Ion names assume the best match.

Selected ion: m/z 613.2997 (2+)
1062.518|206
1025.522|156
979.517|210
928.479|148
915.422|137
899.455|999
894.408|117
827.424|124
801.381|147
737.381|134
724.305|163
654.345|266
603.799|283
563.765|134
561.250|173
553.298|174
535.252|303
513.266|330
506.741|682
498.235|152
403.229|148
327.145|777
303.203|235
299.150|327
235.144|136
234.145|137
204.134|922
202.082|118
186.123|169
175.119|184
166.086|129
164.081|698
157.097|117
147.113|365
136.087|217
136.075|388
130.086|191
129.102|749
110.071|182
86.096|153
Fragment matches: a2 = 129.10; y1-NH3 = 130.09; Imm-Y = 136.08; y1 = 147.11; b2 = 157.10; a3 = 186.12; y2 = 204.13; y3 = 303.20; y9++ = 506.74; y10++ = 535.25; y5 = 553.30; y11++ = 563.77; y6 = 654.35; y7-CH4SO = 737.38; y7 = 801.38; y8 = 915.42; y11-CH4SO = 1062.52
First choice: VGGPNM[+15.9949]TSYVGK
Estimated confidence: 0.99
Could also be: none in contention
Mods: oxidation on M6; Molecular formula: C52H84N14O18S; Precursor mass error: +3.2 ppm; Intensity explained: 47%; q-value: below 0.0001; Protein match: GTPase HflX (hflX, A0A2D3L857); Location: 55-66; Organism: Prevotella intermedia; Precursor neutral mass: 1224.585 Da; Order not shown by the fragments: S8-Y9

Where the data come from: Sampled organism(s): Prevotella intermedia ATCC 25611 = DSM 20706. Experimental condition: strain: ATCC 25611; medium: brain-heart infusion and tryptic soy broth with hemin, vitamin K and cysteine; time: 24 h growth. Proteolytic enzyme: trypsin. Run on Orbitrap Fusion Lumos.